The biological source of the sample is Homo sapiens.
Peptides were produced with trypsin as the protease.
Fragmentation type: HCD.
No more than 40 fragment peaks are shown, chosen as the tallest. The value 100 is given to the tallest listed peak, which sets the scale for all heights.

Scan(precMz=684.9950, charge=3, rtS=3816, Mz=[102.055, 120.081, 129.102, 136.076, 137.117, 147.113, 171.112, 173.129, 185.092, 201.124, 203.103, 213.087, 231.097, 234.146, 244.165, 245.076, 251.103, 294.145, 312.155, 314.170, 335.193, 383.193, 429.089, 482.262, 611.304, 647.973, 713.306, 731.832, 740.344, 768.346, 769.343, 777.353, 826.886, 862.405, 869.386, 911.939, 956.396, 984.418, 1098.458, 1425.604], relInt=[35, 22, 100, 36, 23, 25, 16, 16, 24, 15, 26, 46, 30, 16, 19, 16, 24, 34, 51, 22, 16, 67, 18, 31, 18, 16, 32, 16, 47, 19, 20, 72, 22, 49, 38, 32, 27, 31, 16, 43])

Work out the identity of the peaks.
147.113 is y1 | 234.146 is y2 | 335.193 is y3 | 482.262 is y4 | 611.304 is y5 | 740.344 is y6 | 869.386 is y7 | 984.418 is y8 | 1098.458 is y9 | 1425.604 is y12 | 713.306 is y12²⁺ | 777.353 is y13²⁺ | 826.886 is y14²⁺ | 862.405 is y15²⁺ | 911.939 is y16²⁺ | 231.097 is b2 | 129.102 is y1-H2O | 768.346 is y13-H2O²⁺ | 213.087 is b2-H2O | 312.155 is b3-H2O | 383.193 is b4-H2O | 102.055 is a1 | 203.103 is a2 | 171.112 is internal VA | 173.129 is internal TV-CO | 201.124 is internal TV | 245.076 is internal N[Deamidated]E | 120.081 is Imm-F

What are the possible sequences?
ETVAVKPTENN[Deamidated]EEEFTSK
How sure: 95%
Close rivals: none close

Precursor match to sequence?
The theoretical m/z is 684.9918, which gives an error of +4.7 ppm.

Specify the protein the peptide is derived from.
Eukaryotic translation initiation factor 5B (EIF5B, O60841), residues 77 to 94.

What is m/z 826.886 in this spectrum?
mz=826.886; ion=y14²⁺; description=the last 14 residues (VKPTENNEEEFTSK), charge 2+

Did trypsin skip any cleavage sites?
No missed sites.